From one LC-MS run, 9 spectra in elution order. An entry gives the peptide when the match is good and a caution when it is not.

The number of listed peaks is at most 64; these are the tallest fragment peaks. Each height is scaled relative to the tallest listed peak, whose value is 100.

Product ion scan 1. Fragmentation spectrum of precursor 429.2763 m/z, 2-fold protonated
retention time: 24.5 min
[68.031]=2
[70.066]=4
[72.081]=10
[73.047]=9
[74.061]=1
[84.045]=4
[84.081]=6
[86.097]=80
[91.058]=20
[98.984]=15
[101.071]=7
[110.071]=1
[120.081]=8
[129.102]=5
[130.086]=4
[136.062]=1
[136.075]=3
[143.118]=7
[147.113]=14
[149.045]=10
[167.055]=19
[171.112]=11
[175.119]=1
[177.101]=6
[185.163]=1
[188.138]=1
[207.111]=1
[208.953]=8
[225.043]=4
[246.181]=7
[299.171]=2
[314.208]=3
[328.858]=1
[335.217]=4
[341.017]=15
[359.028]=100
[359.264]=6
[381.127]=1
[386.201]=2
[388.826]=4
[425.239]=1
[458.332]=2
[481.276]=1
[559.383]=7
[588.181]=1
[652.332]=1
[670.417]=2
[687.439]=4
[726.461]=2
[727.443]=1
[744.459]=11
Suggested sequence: LGQTVIVK
Confidence in the match: 99%
Matched intensity: 45%
Residues the ladder does not order: none
Assigned peaks: {"86.097": "imm. L/I", "147.113": "y1", "171.112": "b2", "744.459": "y7", "72.081": "imm. V", "246.181": "y2", "143.118": "a2", "559.383": "y5", "101.071": "imm. Q", "359.264": "y3", "84.081": "imm. K-NH3", "129.102": "y1-H2O", "84.045": "imm. Q-NH3", "335.217": "y6-H2O 2+", "130.086": "y1-NH3", "687.439": "y6", "314.208": "TVI internal", "458.332": "y4", "299.171": "b3", "670.417": "y6-NH3", "386.201": "GQTV internal", "481.276": "b5-H2O", "74.061": "imm. T"}

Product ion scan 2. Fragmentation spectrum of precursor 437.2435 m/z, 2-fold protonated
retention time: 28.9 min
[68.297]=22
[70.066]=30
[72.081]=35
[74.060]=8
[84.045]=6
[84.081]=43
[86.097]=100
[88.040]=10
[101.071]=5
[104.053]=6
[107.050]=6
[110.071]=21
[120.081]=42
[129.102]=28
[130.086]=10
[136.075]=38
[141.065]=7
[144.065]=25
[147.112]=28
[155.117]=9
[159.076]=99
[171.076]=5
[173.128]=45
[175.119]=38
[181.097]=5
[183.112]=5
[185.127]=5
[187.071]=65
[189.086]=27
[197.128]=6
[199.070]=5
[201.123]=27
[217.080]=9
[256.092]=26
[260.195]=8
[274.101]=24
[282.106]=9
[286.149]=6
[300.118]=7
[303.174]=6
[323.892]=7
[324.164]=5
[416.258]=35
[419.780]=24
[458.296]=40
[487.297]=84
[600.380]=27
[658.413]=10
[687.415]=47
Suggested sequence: DASLALQR
Confidence in the match: 99%
Matched intensity: 56%
Residues the ladder does not order: D1-A2
Assigned peaks: {"86.097": "imm. L/I", "159.076": "a2", "487.297": "y4", "187.071": "b2", "687.415": "y6", "173.128": "SL-CO internal", "175.119": "y1", "416.258": "y3", "600.380": "y5", "201.123": "SL internal", "256.092": "b3-H2O", "274.101": "b3", "88.040": "a1", "84.045": "imm. Q-NH3", "286.149": "y2-NH3", "303.174": "y2", "183.112": "SL-H2O internal", "185.127": "LA internal", "101.071": "imm. Q"}

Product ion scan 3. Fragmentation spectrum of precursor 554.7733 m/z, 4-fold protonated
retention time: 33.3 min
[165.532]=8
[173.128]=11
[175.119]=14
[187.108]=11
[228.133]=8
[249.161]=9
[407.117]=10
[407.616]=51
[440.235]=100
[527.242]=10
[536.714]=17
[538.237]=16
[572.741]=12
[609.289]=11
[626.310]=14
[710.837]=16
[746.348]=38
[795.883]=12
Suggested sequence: NPSLDVVAGELHNNNEHTQK
Confidence in the match: 60%
Other contenders: something unlisted (confidence 40%)
Assigned peaks: {"746.348": "y13 2+", "710.837": "y12 2+", "626.310": "b6", "795.883": "y14 2+", "609.289": "b6-NH3", "527.242": "b5", "228.133": "VAG internal"}

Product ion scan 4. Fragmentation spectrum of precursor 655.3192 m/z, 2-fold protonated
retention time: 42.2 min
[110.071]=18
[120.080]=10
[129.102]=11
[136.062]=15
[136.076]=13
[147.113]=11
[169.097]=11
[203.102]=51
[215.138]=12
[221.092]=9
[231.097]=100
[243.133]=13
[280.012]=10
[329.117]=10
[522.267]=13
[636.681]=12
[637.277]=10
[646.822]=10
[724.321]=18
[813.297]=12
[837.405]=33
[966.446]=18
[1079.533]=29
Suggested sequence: TEIEISDFNNK
Confidence in the match: 99%
Matched intensity: 71%
Residues the ladder does not order: T1-E2, S6-D7, F8-N10
Assigned peaks: {"231.097": "b2", "203.102": "a2", "837.405": "y7", "1079.533": "y9", "966.446": "y8", "724.321": "y6", "522.267": "y4", "243.133": "EI internal", "215.138": "EI-CO internal", "147.113": "y1", "129.102": "y1-H2O", "120.080": "imm. F"}

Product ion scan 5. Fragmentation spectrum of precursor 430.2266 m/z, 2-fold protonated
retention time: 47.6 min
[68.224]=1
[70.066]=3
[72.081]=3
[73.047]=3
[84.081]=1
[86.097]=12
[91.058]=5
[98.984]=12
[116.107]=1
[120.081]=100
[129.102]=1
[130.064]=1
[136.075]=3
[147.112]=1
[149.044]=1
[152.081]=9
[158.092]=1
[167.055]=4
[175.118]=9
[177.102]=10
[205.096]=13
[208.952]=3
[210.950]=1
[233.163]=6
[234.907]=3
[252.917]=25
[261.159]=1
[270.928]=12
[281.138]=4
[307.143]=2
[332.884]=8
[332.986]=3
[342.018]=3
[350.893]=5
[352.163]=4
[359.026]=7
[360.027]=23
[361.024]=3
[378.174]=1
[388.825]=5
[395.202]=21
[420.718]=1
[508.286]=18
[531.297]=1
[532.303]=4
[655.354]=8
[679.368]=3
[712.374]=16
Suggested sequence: FGFIGYR
Confidence in the match: 99%
Matched intensity: 57%
Residues the ladder does not order: G5-Y6
Assigned peaks: {"120.081": "imm. F", "395.202": "y3", "508.286": "y4", "712.374": "y6", "205.096": "b2", "86.097": "imm. L/I", "177.102": "a2", "175.118": "y1", "655.354": "y5", "233.163": "FI-CO internal", "352.163": "b3", "136.075": "imm. Y", "378.174": "y3-NH3", "261.159": "FI internal", "158.092": "y1-NH3"}

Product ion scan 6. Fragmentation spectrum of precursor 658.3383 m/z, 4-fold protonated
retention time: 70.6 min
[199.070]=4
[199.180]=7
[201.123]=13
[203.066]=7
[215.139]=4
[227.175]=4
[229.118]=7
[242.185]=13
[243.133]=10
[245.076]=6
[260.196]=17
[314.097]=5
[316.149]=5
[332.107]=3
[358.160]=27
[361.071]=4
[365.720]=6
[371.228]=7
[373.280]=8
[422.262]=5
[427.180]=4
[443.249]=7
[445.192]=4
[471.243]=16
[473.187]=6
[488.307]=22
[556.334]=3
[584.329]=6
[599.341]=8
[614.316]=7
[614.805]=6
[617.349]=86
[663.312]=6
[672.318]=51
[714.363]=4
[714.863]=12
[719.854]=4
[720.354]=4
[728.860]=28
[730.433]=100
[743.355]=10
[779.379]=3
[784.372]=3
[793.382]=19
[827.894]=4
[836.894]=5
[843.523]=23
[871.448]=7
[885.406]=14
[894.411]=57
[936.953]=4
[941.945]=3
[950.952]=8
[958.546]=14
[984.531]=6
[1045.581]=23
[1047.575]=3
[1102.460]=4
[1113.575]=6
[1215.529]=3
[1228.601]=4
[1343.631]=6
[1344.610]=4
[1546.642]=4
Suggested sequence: LKENEEKLEDDLESDLLEDIIK
Confidence in the match: 99%
Matched intensity: 91%
Residues the ladder does not order: L1-K2, N4-E5, I21-K22
Assigned peaks: {"730.433": "y6", "617.349": "y5", "894.411": "b15 2+", "672.318": "b11 2+", "728.860": "b12 2+", "358.160": "LED internal", "843.523": "y7", "1045.581": "y9", "488.307": "y4", "793.382": "b13 2+", "260.196": "y2", "471.243": "DLLE internal", "885.406": "b15-H2O 2+", "958.546": "y8", "242.185": "b2", "201.123": "DL-CO internal", "743.355": "b6", "243.133": "LE internal", "373.280": "y3", "950.952": "b16 2+", "599.341": "y5-H2O", "614.316": "b5", "229.118": "DL internal", "203.066": "SD internal", "199.180": "LL-CO internal", "871.448": "b7", "371.228": "b3", "984.531": "b8", "245.076": "ED internal", "614.805": "b10 2+", "473.187": "LEDD internal", "365.720": "y6 2+", "663.312": "b11-H2O 2+", "1113.575": "b9", "1343.631": "b11", "316.149": "SDL internal", "422.262": "y7 2+", "836.894": "b14 2+", "314.097": "ESD-H2O internal", "215.139": "LE-CO internal", "1228.601": "b10", "720.354": "b12-NH3 2+", "719.854": "b12-H2O 2+", "227.175": "LL internal", "827.894": "b14-H2O 2+", "445.192": "DLES internal", "941.945": "b16-H2O 2+", "332.107": "ESD internal", "784.372": "b13-H2O 2+"}

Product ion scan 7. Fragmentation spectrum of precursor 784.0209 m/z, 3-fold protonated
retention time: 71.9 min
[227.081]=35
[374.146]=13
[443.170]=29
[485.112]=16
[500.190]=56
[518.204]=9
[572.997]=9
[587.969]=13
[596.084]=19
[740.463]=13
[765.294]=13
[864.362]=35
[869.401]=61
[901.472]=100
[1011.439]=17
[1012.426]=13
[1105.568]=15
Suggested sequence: YHYDWVFLNDQPFSDEFK
Confidence in the match: 60%
Other contenders: something unlisted (confidence 40%)
Assigned peaks: {"869.401": "y7", "864.362": "b6", "1011.439": "b7", "374.146": "b5-H2O 2+", "765.294": "b5"}

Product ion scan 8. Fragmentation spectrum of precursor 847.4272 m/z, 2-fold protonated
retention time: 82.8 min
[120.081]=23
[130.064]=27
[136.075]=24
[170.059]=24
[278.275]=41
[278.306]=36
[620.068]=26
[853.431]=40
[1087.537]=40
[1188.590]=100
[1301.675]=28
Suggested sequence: ASSFLTSFFTTLESR
Confidence in the match: 90%
Matched intensity: 56%
Residues the ladder does not order: A1-F4, S7-F8, F9-R15
Assigned peaks: {"1188.590": "y10", "853.431": "y7", "1087.537": "y9", "1301.675": "y11", "120.081": "imm. F"}

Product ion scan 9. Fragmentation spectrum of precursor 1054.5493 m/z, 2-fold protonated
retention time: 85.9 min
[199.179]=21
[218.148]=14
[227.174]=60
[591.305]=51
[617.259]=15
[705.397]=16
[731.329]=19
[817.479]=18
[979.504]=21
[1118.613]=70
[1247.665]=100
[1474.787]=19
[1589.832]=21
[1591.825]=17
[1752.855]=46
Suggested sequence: LLEYDNIEGMILLSELSR
Confidence in the match: 90%
Matched intensity: 84%
Residues the ladder does not order: N6-I7, G9-I11, S14-R18
Assigned peaks: {"1247.665": "y11", "1118.613": "y10", "227.174": "b2", "591.305": "y5", "1752.855": "y15", "199.179": "a2", "1589.832": "y14", "1474.787": "y13", "731.329": "b6-NH3", "817.479": "y7"}

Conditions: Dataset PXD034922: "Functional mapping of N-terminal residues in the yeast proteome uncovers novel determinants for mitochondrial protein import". Source organism: Saccharomyces cerevisiae. Conditions of this sample: strain: BY4741; material: cells; genotype: ARD1-protein A tagged; treatment: bait Ard1p (NatA); extract: IgG affinity purification of translating ribosomes (sel-TRAP). Enzyme: trypsin. Spectra were acquired by HCD fragmentation; the instrument was Q Exactive.